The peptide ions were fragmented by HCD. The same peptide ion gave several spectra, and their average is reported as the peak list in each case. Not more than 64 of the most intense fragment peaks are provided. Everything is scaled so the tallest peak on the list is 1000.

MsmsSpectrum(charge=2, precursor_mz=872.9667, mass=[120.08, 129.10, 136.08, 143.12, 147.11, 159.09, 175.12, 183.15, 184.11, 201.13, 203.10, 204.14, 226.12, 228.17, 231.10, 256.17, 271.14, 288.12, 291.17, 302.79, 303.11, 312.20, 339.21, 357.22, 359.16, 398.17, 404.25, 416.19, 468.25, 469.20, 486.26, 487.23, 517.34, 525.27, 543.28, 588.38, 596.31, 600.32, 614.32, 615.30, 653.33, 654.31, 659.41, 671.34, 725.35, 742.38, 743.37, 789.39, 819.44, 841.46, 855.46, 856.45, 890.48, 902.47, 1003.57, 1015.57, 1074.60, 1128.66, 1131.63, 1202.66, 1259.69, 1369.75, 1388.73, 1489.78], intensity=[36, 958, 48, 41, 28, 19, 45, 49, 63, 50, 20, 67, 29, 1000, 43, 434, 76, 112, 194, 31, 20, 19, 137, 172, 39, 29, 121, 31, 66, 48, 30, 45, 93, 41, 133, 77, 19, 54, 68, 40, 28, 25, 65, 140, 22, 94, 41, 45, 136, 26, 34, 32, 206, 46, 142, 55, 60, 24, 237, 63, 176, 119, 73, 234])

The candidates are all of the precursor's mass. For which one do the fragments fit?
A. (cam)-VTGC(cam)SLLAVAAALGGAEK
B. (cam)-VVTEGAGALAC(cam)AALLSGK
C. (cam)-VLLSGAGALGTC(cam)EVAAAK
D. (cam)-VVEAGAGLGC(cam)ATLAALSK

(cam)-VVTEGAGALAC(cam)AALLSGK, candidate B. b and y ions matched to peaks: 1 for A, 24 for B, 1 for C and 3 for D.

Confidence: high
Fragment annotation:
* 129.10 = a1
* 147.11 = y1
* 201.13 = internal VT
* 203.10 = internal TE-CO
* 204.14 = y2
* 228.17 = a2
* 231.10 = internal TE
* 256.17 = b2
* 288.12 = internal TEG
* 291.17 = y3
* 303.11 = internal AC(cam)A
* 339.21 = b3-H2O
* 357.22 = b3
* 359.16 = internal TEGA
* 404.25 = y4
* 468.25 = b4-H2O
* 486.26 = b4
* 517.34 = y5
* 525.27 = b5-H2O
* 543.28 = b5
* 588.38 = y6
* 596.31 = b6-H2O
* 614.32 = b6
* 653.33 = b7-H2O
* 659.41 = y7
* 671.34 = b7
* 742.38 = b8
* 819.44 = y8
* 855.46 = b9
* 856.45 = b9 M+1
* 890.48 = y9
* 1003.57 = y10
* 1074.60 = y11
* 1131.63 = y12
* 1202.66 = y13
* 1259.69 = y14
* 1388.73 = y15
* 1489.78 = y16